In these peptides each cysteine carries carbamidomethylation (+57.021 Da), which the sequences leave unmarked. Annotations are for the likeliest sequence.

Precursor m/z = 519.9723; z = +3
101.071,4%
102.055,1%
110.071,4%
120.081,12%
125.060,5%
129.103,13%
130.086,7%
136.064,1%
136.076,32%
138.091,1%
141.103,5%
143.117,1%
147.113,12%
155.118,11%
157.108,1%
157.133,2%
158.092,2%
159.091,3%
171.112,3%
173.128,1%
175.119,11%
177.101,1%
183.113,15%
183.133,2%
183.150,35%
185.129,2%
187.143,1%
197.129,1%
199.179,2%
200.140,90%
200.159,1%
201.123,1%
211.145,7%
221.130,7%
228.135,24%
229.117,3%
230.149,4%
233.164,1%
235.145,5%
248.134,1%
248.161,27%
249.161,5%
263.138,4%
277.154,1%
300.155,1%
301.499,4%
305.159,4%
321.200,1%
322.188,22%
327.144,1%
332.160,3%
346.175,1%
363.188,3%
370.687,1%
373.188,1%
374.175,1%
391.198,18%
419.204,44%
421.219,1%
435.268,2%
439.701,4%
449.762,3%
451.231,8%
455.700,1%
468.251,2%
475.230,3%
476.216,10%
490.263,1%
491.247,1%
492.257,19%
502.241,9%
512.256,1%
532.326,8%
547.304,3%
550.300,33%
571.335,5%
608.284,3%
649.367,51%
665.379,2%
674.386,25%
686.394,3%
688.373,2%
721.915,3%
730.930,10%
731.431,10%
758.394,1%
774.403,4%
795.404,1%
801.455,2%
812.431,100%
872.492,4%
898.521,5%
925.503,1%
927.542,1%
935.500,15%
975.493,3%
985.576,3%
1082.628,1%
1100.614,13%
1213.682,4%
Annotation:
mz,ion
147.113,y1 +K
248.161,y2 +T
363.188,y3 +D
547.304,y5 +AL
731.431,y7 +AI
674.386,y12++
730.930,y13++ +I
211.145,b2 +PI
898.521,b8
449.762,b8++
1082.628,b10 +IA
129.103,y1-H2O
130.086,y1-NH3
230.149,y2-H2O
322.188,y6-NH3++
665.379,y12-H2O++
183.150,a2
300.155,internal ALD
421.219,internal TYR
136.076,Y immonium
Interpretation: PITYRPVAIALDTK
Conf.: 0.99
PTMs: none; Theoretical neutral mass: 1556.8926 Da; Mass error: +1.6 ppm; Matched intensity: 26%

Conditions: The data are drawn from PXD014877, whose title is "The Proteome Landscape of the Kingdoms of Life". The protease here was trypsin. Recorded with HCD fragmentation (instrument: Q Exactive).